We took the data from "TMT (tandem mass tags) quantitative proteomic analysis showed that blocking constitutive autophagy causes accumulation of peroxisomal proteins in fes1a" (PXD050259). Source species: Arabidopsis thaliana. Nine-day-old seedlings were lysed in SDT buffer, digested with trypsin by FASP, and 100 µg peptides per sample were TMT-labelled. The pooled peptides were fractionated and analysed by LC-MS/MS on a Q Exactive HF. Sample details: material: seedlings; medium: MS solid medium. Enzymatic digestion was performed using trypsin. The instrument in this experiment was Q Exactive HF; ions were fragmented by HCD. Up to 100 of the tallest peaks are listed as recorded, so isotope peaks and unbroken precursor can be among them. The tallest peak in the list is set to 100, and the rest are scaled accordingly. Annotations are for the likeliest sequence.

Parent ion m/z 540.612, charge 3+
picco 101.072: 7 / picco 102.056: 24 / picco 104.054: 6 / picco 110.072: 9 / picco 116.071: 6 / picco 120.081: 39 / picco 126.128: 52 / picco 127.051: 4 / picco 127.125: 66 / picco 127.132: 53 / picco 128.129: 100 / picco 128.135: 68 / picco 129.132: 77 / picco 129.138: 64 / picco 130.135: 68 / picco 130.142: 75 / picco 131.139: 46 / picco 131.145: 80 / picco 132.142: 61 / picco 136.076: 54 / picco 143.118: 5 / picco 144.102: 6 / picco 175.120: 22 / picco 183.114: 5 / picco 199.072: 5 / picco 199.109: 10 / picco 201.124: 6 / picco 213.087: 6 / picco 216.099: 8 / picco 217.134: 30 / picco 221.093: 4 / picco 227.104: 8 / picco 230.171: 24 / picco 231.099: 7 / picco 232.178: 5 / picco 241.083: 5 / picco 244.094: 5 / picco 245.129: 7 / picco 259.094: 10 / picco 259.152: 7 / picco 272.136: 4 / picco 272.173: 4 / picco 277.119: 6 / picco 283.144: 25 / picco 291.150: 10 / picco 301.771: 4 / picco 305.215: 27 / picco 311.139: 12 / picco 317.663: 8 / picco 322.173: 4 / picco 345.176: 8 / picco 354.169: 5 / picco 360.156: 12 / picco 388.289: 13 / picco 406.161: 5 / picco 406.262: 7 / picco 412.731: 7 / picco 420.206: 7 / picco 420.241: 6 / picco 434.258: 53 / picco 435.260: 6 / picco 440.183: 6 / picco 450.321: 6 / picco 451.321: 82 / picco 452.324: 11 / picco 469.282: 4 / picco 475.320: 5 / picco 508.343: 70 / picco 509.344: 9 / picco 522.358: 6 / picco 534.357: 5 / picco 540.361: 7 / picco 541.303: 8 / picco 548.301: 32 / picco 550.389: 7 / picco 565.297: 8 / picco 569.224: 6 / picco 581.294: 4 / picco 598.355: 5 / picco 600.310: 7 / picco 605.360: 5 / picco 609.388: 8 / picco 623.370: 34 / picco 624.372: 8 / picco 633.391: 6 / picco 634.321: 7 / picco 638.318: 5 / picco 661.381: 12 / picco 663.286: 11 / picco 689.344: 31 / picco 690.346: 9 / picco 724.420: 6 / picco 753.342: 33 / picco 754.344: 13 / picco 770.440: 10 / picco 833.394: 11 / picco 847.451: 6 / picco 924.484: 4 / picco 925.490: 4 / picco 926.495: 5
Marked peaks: 102.056 immonium E, 104.054 immonium M, 120.081 immonium F, 126.128 reporter, 127.125 reporter, 127.132 reporter, 128.129 reporter, 128.135 reporter, 129.132 reporter, 129.138 reporter, 130.135 reporter, 130.142 reporter, 131.139 reporter, 131.145 reporter, 132.142 reporter, 305.215 cleaved tag, 360.156 int(DPF), 406.262 a1, 434.258 b1, 435.260 b1 isotope, 451.321 y1, 452.324 y1 isotope, 508.343 y2, 509.344 y2 isotope, 581.294 b2, 605.360 y3-H2O, 623.370 y3, 624.372 y3 isotope, 638.318 b3, 689.344 b4-CH4SO, 690.346 b4-CH4SO isotope, 753.342 b4, 754.344 b4 isotope, 770.440 y4
Call: [+304.2071]-EM[+15.9949]GDPFDGK[+304.2071]
Confidence in the match: 0.99
Competing matches: none
Mods: a TMTpro tag on the N-terminus, oxidation on M2 and a TMTpro tag on K9 | Chemical formula: C58[13C]14H112N12[15N]4O23S | Calculated mass: 1618.8158 Da | Matched intensity: 69% | Backbone bonds with an ion: 8 of 8 | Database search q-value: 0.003 | Observed mass: 1618.814 Da